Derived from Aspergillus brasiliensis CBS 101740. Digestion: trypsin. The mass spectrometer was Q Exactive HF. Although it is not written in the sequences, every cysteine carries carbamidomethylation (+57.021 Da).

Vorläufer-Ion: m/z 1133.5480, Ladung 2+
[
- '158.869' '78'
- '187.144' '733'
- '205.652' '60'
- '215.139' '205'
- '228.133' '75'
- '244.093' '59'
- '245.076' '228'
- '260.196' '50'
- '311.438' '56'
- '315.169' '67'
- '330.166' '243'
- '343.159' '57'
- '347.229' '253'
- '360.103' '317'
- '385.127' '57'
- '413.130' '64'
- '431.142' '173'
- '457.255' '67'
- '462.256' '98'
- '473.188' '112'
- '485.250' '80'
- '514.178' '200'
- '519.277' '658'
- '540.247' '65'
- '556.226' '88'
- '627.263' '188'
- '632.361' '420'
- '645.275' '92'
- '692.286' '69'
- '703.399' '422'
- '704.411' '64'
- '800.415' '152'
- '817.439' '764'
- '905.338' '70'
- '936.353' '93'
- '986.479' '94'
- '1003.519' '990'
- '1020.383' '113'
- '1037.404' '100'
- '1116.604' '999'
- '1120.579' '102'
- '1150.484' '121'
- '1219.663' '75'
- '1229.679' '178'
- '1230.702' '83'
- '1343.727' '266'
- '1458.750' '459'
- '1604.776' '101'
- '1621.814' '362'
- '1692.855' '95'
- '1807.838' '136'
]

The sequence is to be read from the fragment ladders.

For precursor m/z 1133.5480 and charge 2+: neutral mass 2265.081 Da.

Take water plus a proton (19.018) as the start and read the y series from the C-terminus:
y2 260.196: +241.178 = maybe K + L/I; order not shown
y3 347.229: +87.033 = S
y4 462.256: +115.027 = D
y5 519.277: +57.021 = G
y6 632.361: +113.084 = L/I
y7 703.399: +71.038 = A
y8 817.439: +114.040 = N
y9 1003.519: +186.080 = W
y10 1116.604: +113.085 = L/I
y11 1229.679: +113.075 = L/I
y12 1343.727: +114.048 = N
y13 1458.750: +115.023 = D
y14 1621.814: +163.064 = Y
y15 1692.855: +71.041 = A
From: last y ion; to: whole peptide (MH+); difference: 573.23 = an unresolved gap

The b series goes from the N-terminus, and its starting value is a proton (1.007):
b2 215.139: +214.132 = maybe L/I + T; order not shown
b3 330.166: +115.027 = D
b? 645.275: +315.109 = maybe E + W; order not shown
b? 1037.404: +392.129 = an unresolved gap
b? 1150.484: +113.080 = L/I

Given the precursor mass, the b ion at 330.166 and the y ion at 1692.855 break bonds that are 244.08 apart: maybe D + E, or M(+15.99) + P; order not shown

So far the sequence reads [gap 214.132]D[gap 244.08]AYDNLLWNALGDS[gap 241.178], with masses in place of the unread parts. Read L as L or I.

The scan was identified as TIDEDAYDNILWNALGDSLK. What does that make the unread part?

214.132: TI, 214.132 by calculation
244.08: ED, 244.070 by calculation
241.178: LK, 241.179 by calculation
Peptide mass: 2265.080 Da (calculated).

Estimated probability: 99%
Ion assignments: a2 187.144; b2 215.139; int NI 228.133; int DE 245.076; y2 260.196; b3 330.166; int DNI 343.159; y3 347.229; int DED 360.103; int DEDA 431.142; y4 462.256; int IDED 473.188; int LWNA 485.250; y5 519.277; b5-H2O 556.226; b6-H2O 627.263; y6 632.361; b6 645.275; y7 703.399; y8-NH3 800.415; y8 817.439; y9 1003.519; b9-NH3 1020.383; b9 1037.404; y10 1116.604; b10 1150.484; y11 1229.679; y12 1343.727; y13 1458.750; y14-NH3 1604.776; y14 1621.814; y15 1692.855